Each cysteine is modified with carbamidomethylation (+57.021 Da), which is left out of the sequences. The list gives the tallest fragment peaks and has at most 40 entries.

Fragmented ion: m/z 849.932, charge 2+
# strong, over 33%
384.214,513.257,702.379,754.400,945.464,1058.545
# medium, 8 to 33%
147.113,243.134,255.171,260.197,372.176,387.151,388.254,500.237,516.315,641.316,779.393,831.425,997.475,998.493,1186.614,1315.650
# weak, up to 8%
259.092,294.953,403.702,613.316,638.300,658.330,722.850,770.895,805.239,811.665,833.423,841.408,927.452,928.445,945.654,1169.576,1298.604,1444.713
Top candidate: [Acetyl]-VLEEQINEGEQQLK
Confidence: 99%
Molecular formula: C72H119N19O28 | Matched intensity: 88%
Explained peaks: 147.113 [y1], 243.134 [int LE], 255.171 [b2], 259.092 [int EE], 260.197 [y2], 372.176 [int LEE], 384.214 [b3], 387.151 [int EEQ], 388.254 [y3], 500.237 [int LEEQ], 513.257 [b4], 516.315 [y4], 613.316 [a5], 641.316 [b5], 658.330 [y11 2+], 702.379 [y6], 722.850 [y12 2+], 754.400 [b6], 779.393 [y13 2+], 831.425 [y7], 927.452 [y8-H2O], 928.445 [y8-NH3], 945.464 [y8], 1058.545 [y9], 1169.576 [y10-NH3], 1186.614 [y10], 1315.650 [y11]

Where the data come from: Sample source (organism): Homo sapiens. Peptides were produced with trypsin as the protease. Peptides were fragmented with HCD.